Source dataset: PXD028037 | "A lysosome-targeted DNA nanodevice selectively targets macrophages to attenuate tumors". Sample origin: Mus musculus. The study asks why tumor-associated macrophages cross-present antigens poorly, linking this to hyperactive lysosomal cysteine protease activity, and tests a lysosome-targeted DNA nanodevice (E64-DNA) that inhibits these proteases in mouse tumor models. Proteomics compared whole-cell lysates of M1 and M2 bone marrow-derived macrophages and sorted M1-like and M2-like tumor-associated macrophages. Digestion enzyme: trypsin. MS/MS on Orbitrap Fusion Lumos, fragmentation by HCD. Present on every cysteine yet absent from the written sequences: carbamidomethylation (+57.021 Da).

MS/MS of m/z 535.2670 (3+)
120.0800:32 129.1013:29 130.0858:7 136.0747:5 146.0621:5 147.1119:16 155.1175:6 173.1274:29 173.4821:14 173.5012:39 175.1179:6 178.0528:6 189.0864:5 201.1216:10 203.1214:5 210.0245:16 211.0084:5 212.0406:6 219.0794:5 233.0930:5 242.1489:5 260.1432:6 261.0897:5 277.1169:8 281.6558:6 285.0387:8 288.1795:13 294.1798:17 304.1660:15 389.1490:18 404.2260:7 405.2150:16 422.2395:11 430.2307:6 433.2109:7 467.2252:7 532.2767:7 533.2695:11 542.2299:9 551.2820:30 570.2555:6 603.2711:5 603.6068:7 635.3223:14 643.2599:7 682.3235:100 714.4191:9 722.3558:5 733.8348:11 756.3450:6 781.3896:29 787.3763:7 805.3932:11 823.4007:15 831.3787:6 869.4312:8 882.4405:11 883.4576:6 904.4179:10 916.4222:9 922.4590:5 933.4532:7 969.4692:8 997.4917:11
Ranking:
- MKEFVSTVMEQFK 0.99
PTMs: none
Calculated monoisotopic mass: 1602.7786 Da
Error: +0.4 ppm
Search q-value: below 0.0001
Neutral mass: 1602.779 Da
Stretches of unproven order: M1-K2, E3-V5
Labelled peaks: y(1) 147.1119; y(2) 294.1798; y(3) 422.2395; y(4) 551.2820; y(5) 682.3235; y(6) 781.3896; y(7) 882.4405; y(8) 969.4692; b(2) 260.1432; b(5) 635.3223; b(6) 722.3558; b(7) 823.4007; y(1)-H2O 129.1013; y(1)-NH3 130.0858; y(3)-H2O 404.2260; y(3)-NH3 405.2150; y(4)-H2O 533.2695; y(7)-NH3++ 433.2109; b(7)-H2O 805.3932; TV-CO internal 173.1274; ST internal 189.0864; TV internal 201.1216; ME-CO internal 233.0930; ME internal 261.0897; EF internal 277.1169; MEQ internal 389.1490; imm F 120.0800